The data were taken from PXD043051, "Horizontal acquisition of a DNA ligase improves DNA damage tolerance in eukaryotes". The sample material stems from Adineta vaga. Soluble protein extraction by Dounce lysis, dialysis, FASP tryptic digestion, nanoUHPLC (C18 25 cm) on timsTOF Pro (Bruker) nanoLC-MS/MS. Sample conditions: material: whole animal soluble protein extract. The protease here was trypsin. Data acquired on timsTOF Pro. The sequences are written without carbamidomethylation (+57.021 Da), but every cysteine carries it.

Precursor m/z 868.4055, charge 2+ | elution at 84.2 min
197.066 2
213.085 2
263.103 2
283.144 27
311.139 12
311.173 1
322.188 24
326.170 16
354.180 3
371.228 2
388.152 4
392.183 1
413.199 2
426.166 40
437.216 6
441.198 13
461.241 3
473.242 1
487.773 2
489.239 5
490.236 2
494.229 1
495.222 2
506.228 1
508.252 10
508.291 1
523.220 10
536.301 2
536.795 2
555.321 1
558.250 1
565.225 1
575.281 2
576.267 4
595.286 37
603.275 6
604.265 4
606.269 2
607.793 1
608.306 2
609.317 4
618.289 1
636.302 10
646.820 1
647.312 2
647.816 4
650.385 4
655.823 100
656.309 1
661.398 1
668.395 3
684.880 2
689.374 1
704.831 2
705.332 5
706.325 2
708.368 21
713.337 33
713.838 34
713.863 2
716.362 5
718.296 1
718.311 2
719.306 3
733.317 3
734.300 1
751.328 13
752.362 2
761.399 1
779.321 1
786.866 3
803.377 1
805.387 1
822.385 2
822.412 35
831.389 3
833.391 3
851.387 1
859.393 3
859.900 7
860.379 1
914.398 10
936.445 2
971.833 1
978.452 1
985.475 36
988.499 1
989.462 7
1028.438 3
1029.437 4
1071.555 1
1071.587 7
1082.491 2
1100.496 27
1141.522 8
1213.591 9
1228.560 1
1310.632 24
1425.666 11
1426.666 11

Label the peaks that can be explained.
213.085 internal DP; 263.103 internal FD; 283.144 a2+; 311.139 b2+; 322.188 y2+; 326.170 internal DPL; 392.183 internal LDY; 426.166 b3+; 437.216 y3+; 441.198 internal DPLD; 473.242 internal FDPL; 489.239 internal PLDY; 490.236 y4-H2O+; 495.222 a4+; 506.228 internal LDYN; 508.252 y4+; 523.220 b4+; 595.286 y5+; 603.275 internal PLDYN; 608.306 a5+; 618.289 b5-H2O+; 636.302 b5+; 646.820 y11-H2O++; 647.312 y11-NH3++; 655.823 y11++; 704.831 y12-NH3++; 708.368 y6+; 713.337 y12++; 713.838 y12++ iso1; 716.362 internal PLDYNL; 733.317 b6-H2O+; 751.328 b6+; 786.866 y13++; 805.387 y7-NH3+; 822.412 y7+; 859.393 prec-H2O++; 859.900 prec-NH3++; 914.398 b7+; 985.475 y8+; 1028.438 b8+; 1082.491 y9-H2O+; 1100.496 y9+; 1141.522 b9+; 1213.591 y10+; 1228.560 b10+; 1310.632 y11+; 1425.666 y12+; 1426.666 y12+ iso1

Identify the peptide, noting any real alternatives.
YFDPLDYNLSADFR
ID confidence: almost certain

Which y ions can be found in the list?
y2, y3, y4, y5, y6, y7, y8, y9, y10, y11, y12 and y13.

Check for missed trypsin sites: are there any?
No.

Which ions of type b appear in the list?
b2, b3, b4, b5, b6, b7, b8, b9 and b10.